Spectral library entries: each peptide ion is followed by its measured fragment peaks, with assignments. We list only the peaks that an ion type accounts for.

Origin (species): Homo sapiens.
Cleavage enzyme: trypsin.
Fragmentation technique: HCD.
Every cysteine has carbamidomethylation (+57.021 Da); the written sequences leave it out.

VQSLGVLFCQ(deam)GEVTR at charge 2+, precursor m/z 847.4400
175.119	103	y1
228.135	458	b2
258.146	209	SLG internal
297.156	456	b3-H2O
315.166	157	b3
375.236	132	y3
561.301	180	y5
850.371	527	y7
997.447	862	y8
1110.525	999	y9
1266.627	231	y11
1466.745	247	y13
Match confidence: fairly confident

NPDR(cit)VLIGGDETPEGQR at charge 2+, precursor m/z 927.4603
101.072	22	Imm-Q
175.120	70	y1
184.109	10	a2
195.078	27	b2-NH3
212.104	97	b2
227.104	12	PE internal
257.162	12	R(cit)V internal
273.121	14	DR(cit) internal
303.179	11	y2
309.121	50	b3-H2O
310.106	40	b3-NH3
327.132	34	b3
360.201	72	y3
370.174	73	PDR(cit) internal
372.189	14	DR(cit)V internal
467.191	106	b4-NH3
469.244	40	PDR(cit)V internal
484.217	125	b4
555.292	30	a5
566.260	172	b5-NH3
582.331	23	PDR(cit)VL internal
583.287	163	b5
586.298	173	y5
668.377	37	a6
679.344	145	b6-NH3
687.346	67	y6
695.412	11	PDR(cit)VLI internal
696.372	144	b6
792.431	64	b7-NH3
809.455	41	b7
816.392	93	y7
918.461	31	precursor-H2O(2+)
918.949	26	precursor-NH3(2+)
931.417	37	y8
988.439	174	y9
1028.440	29	y10-NH3
1045.461	999	y10
1158.546	450	y11
1271.631	485	y12
1370.702	192	y13
1527.779	31	y14
Match confidence: confident

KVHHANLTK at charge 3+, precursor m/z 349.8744
110.072	999	Imm-H
129.103	771	y1-H2O
130.087	480	y1-NH3
147.113	423	y1
186.088	115	AN internal
200.140	55	NL-CO internal
209.104	137	HA internal
209.140	110	VH-CO internal
211.145	57	b2-NH3
228.134	65	NL internal
230.151	111	y2-H2O
237.135	512	VH internal
243.135	167	b4-NH3(2+)
248.161	367	y2
251.648	41	b4(2+)
275.125	182	HH internal
278.654	110	b5-NH3(2+)
299.172	51	ANL internal
323.146	109	HAN internal
335.676	564	b6-NH3(2+)
342.196	395	y6(2+)
344.197	582	precursor-NH3(3+)
347.219	93	b3-H2O
348.203	236	b3-NH3
361.246	110	y3
365.231	146	b3
374.196	93	VHH internal
392.217	172	b7-NH3(2+)
400.219	38	ANLT internal
400.731	107	b7(2+)
401.723	63	y7-H2O(2+)
410.726	581	y7(2+)
436.231	166	HANL internal
442.249	40	b8-H2O(2+)
442.744	100	b8-NH3(2+)
451.255	50	b8(2+)
451.750	57	y8-NH3(2+)
458.264	100	y4-NH3
460.205	72	HHAN internal
460.260	330	y8(2+)
475.289	284	y4
485.263	124	b4-NH3
502.292	51	b4
546.326	500	y5
556.299	47	b5-NH3
665.377	77	y6-H2O
670.344	194	b6-NH3
683.385	679	y6
687.369	54	b6
Match confidence: confident